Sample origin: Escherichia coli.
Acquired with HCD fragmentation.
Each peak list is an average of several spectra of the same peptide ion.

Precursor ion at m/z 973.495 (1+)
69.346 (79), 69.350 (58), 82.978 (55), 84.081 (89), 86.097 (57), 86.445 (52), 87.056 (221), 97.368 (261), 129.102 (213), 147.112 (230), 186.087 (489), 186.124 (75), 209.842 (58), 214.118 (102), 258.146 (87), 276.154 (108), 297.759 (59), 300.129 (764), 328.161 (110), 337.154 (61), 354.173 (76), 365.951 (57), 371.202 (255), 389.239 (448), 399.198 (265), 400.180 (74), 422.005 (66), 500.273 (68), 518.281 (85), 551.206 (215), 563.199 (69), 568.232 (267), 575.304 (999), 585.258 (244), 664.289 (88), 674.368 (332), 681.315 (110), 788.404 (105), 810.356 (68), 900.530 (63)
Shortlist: {"ANNVGELEK": 0.99}
Modified residues: none
Elemental formula: C40H68N12O16
Calculated mass: 972.4876 Da
Cleavages seen: 7 of 8
Order not fixed by the main ion series: A1-N2
Fragment ions:
69.346 79 ?
69.350 58 ?
82.978 55 ?
84.081 89 imm. K-NH3
86.097 57 imm. L/I
86.445 52 ?
87.056 221 imm. N
97.368 261 ?
129.102 213 y1-H2O
147.112 230 y1
186.087 489 b2
186.124 75 NV-CO internal
209.842 58 ?
214.118 102 NV internal
258.146 87 y2-H2O
276.154 108 y2
297.759 59 ?
300.129 764 b3
328.161 110 NNV internal
337.154 61 ?
354.173 76 ?
365.951 57 ?
371.202 255 a4
389.239 448 y3
399.198 265 b4
400.180 74 NVGE internal
422.005 66 ?
500.273 68 y4-H2O
518.281 85 y4
551.206 215 ?
563.199 69 ?
568.232 267 b6-NH3
575.304 999 y5
585.258 244 b6
664.289 88 ?
674.368 332 y6
681.315 110 b7-NH3
788.404 105 y7
810.356 68 b8-NH3
900.530 63 ?